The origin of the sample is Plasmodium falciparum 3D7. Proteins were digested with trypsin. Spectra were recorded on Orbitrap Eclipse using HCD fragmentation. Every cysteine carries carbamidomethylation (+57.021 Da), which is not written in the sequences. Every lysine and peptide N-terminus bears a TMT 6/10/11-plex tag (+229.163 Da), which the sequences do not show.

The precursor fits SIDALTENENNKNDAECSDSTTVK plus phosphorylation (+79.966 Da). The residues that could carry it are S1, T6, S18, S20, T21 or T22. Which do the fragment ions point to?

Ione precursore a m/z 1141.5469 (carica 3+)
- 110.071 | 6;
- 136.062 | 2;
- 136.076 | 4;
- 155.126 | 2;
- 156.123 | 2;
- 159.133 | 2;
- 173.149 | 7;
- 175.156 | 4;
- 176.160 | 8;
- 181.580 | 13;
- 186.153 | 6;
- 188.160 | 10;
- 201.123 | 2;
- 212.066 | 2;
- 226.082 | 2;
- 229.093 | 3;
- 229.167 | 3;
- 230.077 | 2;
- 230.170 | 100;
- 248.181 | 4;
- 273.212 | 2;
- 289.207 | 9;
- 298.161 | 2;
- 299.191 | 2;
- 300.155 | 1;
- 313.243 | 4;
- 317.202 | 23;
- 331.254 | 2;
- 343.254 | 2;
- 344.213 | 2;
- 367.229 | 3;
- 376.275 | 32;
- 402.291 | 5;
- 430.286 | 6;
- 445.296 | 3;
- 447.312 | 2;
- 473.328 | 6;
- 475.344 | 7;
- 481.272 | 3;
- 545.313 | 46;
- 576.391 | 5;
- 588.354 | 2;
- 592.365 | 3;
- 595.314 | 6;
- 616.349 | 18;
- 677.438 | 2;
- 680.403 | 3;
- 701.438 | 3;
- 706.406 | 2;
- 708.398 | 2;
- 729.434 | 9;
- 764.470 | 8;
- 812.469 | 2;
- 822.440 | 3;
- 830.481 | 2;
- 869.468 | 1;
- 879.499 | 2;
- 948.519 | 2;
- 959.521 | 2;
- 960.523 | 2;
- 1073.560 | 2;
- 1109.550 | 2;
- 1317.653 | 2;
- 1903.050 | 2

SIDALTENENNKNDAECS(+79.97)DSTTVK, with S18 as the site. Looking at y5 at 764.470 and y6 at 879.499, the match is with S18, not with S20. S18, not T21, is consistent with y4 at 677.438, y5 at 764.470 and y6 at 879.499. What is seen for y3 at 576.391, y4 at 677.438 and y5 at 764.470 fits S18 and does not fit T22.

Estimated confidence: 99%
Peak labels: 376.275 y1; 475.344 y2; 576.391 y3; 677.438 y4; 764.470 y5; 879.499 y6; 317.202 b1; 430.286 b2; 545.313 b3; 616.349 b4; 729.434 b5; 830.481 b6; 959.521 b7; 1073.560 b8; 948.519 y7-H3PO4; 812.469 b6-H2O; 289.207 a1; 402.291 a2; 588.354 a4; 701.438 a5; 201.123 int. TV; 229.093 int. NN; 230.077 int. ND; 300.155 int. IDA; 230.170 whole tag; 960.523 b7 M+1